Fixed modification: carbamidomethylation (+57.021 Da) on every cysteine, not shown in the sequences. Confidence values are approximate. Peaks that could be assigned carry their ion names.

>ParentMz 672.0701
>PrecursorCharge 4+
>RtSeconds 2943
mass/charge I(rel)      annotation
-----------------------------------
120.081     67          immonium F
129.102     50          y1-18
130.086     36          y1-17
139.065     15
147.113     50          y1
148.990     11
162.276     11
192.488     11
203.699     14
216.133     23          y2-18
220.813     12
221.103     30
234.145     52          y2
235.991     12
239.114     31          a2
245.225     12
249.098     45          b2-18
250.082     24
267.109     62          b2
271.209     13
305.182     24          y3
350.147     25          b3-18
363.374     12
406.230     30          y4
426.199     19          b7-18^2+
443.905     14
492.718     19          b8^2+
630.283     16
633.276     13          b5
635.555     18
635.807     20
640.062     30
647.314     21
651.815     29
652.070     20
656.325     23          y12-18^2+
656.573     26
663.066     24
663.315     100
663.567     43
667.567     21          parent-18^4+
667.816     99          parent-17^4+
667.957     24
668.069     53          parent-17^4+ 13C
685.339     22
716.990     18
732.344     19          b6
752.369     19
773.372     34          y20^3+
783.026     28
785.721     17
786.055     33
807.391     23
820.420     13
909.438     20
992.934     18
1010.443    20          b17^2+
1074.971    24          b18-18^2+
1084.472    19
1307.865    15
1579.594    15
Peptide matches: {"EHTHQVHDMQLSRDGTM[Oxidation]FITASK": "toss-up", "EHTHQVHDM[Oxidation]QLSRDGTMFITASK": "long shot"}
Source protein: Eukaryotic translation initiation factor 3 subunit I (LOC113494477, A0A7E5VK21)
Species: Trichoplusia ni
Neutral mass: 2684.251 Da

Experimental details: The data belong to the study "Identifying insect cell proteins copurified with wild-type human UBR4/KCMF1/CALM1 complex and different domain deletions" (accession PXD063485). The specimen is from Trichoplusia ni. Conditions of this sample: strain: High Five cells; material: purified recombinant human UBR4/KCMF1/CALM1 complex with copurified insect proteins; extract: HisTrap affinity and size-exclusion purification. Cleavage enzyme: trypsin. Acquisition: HCD on Orbitrap Exploris 480.